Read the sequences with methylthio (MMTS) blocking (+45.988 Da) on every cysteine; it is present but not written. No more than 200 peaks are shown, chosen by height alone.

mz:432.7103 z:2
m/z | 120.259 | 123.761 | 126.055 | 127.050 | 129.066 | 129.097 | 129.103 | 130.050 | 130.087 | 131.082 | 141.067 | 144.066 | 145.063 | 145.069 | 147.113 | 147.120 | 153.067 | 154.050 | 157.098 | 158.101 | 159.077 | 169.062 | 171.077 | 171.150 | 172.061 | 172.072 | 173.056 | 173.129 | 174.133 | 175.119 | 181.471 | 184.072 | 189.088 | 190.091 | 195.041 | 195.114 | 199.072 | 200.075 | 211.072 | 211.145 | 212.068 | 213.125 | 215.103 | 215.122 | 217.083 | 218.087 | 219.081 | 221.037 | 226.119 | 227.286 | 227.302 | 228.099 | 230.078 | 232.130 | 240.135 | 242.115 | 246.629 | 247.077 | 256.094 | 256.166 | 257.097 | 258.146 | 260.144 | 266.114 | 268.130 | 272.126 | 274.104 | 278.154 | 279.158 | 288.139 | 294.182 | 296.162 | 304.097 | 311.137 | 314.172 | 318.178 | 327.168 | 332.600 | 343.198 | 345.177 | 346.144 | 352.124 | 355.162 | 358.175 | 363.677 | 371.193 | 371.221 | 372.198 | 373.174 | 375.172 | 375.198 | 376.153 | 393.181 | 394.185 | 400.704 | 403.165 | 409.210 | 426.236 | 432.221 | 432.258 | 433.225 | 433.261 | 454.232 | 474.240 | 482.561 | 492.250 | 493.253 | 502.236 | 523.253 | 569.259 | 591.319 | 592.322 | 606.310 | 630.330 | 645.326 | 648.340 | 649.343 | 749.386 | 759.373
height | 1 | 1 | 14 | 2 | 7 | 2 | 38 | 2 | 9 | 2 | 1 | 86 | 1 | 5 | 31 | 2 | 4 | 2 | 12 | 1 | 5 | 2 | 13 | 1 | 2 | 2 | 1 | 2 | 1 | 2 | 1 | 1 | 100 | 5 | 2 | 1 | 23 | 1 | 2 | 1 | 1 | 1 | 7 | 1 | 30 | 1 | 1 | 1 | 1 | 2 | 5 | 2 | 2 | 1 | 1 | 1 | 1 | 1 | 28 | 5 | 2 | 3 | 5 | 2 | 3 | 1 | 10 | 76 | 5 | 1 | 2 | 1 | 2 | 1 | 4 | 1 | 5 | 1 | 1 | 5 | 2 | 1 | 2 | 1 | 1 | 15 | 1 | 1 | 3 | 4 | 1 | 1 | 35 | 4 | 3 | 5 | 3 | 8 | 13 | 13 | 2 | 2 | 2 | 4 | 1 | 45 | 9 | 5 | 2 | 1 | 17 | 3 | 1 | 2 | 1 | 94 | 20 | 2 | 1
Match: DTGVVDMK [0.99]
PTMs: none
Elemental formula: C35H61N9O14S
Precursor mass error: +0.2 ppm
Explained intensity: 72%
Backbone bonds with an ion: 7 of 7
Neutral mass: 863.406 Da
Order taken from the database: none
Ions assigned: 129.103 (y1-H2O), 130.087 (y1-NH3), 131.082 (int. TG-CO), 141.067 (int. TG-H2O), 147.113 (y1), 157.098 (int. GV), 158.101 (int. GV isotope), 159.077 (int. TG), 189.088 (a2), 190.091 (a2 isotope), 199.072 (b2-H2O), 200.075 (b2-H2O isotope), 215.103 (int. VD), 217.083 (b2), 218.087 (b2 isotope), 219.081 (int. DM-CO), 240.135 (int. TGV-H2O), 246.629 (y4++), 247.077 (int. DM), 256.094 (b3-H2O), 256.166 (int. GVV), 257.097 (b3-H2O isotope), 258.146 (int. TGV), 260.144 (y2-H2O), 274.104 (b3), 278.154 (y2), 279.158 (y2 isotope), 296.162 (y5++), 314.172 (int. VVD), 345.177 (a4), 346.144 (int. VDM), 355.162 (b4-H2O), 371.193 (int. GVVD), 372.198 (int. GVVD isotope), 373.174 (b4), 375.172 (y3-H2O), 375.198 (y7++), 376.153 (y3-NH3), 393.181 (y3), 394.185 (y3 isotope), 454.232 (b5-H2O), 474.240 (y4-H2O), 492.250 (y4), 493.253 (y4 isotope), 569.259 (b6-H2O), 591.319 (y5), 592.322 (y5 isotope), 630.330 (y6-H2O), 648.340 (y6), 649.343 (y6 isotope), 749.386 (y7)

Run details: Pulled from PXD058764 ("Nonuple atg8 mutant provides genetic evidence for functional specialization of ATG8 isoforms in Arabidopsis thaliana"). Species: Arabidopsis thaliana. Recorded for this sample: strain: Col-0; material: seedlings, 7-day-old; extract: streptavidin pull-down of biotinylated proteins, on-bead trypsin digest. Protein digestion was performed with trypsin. MS instrument: Orbitrap Exploris 480 | fragmentation: HCD.